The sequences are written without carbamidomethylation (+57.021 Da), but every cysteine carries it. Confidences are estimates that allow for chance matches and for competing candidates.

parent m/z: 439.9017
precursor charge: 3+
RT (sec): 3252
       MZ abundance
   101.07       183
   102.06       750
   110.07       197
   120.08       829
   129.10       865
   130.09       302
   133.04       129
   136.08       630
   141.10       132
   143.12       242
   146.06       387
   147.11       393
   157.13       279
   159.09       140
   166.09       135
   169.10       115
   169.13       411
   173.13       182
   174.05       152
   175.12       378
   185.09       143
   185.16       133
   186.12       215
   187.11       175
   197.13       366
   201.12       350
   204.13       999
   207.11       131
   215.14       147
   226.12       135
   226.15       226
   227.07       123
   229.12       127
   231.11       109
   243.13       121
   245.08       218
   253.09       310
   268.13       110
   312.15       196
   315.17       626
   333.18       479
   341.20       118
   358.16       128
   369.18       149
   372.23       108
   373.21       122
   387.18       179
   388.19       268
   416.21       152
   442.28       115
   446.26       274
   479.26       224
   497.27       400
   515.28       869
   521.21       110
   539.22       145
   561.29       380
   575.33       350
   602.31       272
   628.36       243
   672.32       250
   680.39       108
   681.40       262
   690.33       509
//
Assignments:
102.06: immonium E
129.10: y1-H2O+
130.09: y1-NH3+
147.11: y1+
186.12: y2-H2O+
187.11: y2-NH3+
204.13: y2+
226.15: b2+
315.17: y3-H2O+
333.18: y3+
358.16: int IED
446.26: y4+
497.27: b5-H2O+
515.28: b5+
561.29: y5+
628.36: b6+
672.32: y6-H2O+
690.33: y6+
Match: KPSTTIEDIEGK
Confidence: 99%
Close rivals: none
Elemental formula: C56H96N14O22
Calculated mass: 1316.6824 Da
Precursor mass error: +0.7 ppm
Intensity explained: 45%
Backbone bonds with an ion: 8 of 11
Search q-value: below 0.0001
Protein: Titin isoform X1 (ttn.2, A0AC58GHF7)
Residues: 7470-7481
Taxon: Danio rerio
Measured neutral mass: 1316.683 Da

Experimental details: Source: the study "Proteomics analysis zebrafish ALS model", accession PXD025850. This one is from Danio rerio. The sample: material: whole larvae; time: 6 days post fertilization. Digest: trypsin. The instrument used was Q Exactive.